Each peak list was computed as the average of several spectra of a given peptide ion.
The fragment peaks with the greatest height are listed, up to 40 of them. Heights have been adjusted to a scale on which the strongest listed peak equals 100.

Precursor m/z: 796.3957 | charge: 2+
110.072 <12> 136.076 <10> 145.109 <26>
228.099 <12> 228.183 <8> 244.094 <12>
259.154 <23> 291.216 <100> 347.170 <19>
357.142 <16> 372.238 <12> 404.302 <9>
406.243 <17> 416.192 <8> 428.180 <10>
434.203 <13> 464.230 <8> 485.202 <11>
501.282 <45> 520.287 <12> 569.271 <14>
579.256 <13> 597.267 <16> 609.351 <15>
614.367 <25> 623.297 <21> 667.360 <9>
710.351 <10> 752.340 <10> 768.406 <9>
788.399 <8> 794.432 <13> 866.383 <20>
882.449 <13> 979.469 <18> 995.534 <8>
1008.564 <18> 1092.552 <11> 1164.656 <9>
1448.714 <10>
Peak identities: 291.216: y1 | 406.243: y2 | 520.287: y3 | 667.360: y4 | 768.406: y5 | 882.449: y6 | 995.534: y7 | 347.170: b2 | 434.203: b3 | 597.267: b4 | 710.351: b5 | 416.192: b3-H2O | 579.256: b4-H2O | 569.271: a4 | 136.076: immonium Y | 145.109: tag ion
Hits:
1. [+144.1021]-SDSYLNTFNDK[+144.1021] (firm)
Mods: an iTRAQ 4-plex tag on the N-terminus and an iTRAQ 4-plex tag on K11 | Calculated mass: 1590.7769 Da | From protein: Serine-repeat antigen protein 6 (SERA6, Q9TY96) | Position in protein: 503-513

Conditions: The sample originates from Plasmodium falciparum. Fragmentation by HCD.